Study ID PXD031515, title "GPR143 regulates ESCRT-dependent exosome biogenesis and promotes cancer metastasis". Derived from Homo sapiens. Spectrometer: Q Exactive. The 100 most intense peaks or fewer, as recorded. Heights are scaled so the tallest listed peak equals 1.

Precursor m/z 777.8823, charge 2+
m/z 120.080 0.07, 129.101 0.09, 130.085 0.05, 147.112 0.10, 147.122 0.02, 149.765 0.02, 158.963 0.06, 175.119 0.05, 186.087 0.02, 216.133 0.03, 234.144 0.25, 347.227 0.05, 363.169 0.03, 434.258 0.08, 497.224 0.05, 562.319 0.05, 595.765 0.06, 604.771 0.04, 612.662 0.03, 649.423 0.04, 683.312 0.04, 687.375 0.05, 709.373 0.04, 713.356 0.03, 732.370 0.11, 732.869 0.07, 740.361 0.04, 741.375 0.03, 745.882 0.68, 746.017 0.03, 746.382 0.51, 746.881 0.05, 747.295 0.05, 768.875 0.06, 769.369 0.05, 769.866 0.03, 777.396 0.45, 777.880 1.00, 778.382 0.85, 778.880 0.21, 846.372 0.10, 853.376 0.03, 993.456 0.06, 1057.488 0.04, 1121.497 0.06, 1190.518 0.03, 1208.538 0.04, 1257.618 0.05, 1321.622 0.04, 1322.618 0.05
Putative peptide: M(+15.99)RQGEEVFQSLSK
Certainty: high
Other candidates: none
Formula: C65H107N19O23S | Theoretical neutral mass: 1553.7508 Da | Precursor mass error: -0.5 ppm | Explained intensity: 82% | Backbone bonds with an ion: 7 of 12 | From protein: Stalled ribosome sensor GCN1 (GCN1, Q92616) | Protein positions: 2622-2634 | Neutral mass: 1553.750 Da | Residues the ladder does not order: M1-E6
Peak annotations: 777.88 = p^2, 778.38 = p^2+i, 745.88 = p-CH4SO^2, 746.38 = p-CH4SO^2+i, 234.14 = y2, 778.88 = p^2+2i, 846.37 = b7, 147.11 = y1, 129.10 = y1-H2O, 434.26 = y4, 120.08 = Imm-F, 993.46 = b8, 595.77 = b10-H2O^2, 768.88 = p-H2O^2, 1121.50 = b9, 747.30 = b6, 347.23 = y3, 497.22 = b8^2, 769.37 = p-H2O^2+i, 746.88 = p-CH4SO^2+2i, 562.32 = y5, 130.09 = y1-NH3, 1257.62 = b11-CH4SO, 1322.62 = b11+i, 709.37 = y6, 1321.62 = b11, 1208.54 = b10, 604.77 = b10^2, 1057.49 = b9-CH4SO, 683.31 = b6-CH4SO, 1190.52 = b10-H2O, 769.87 = p-H2O^2+2i, 216.13 = y2-H2O, 363.17 = internal-FQS, 186.09 = internal-QG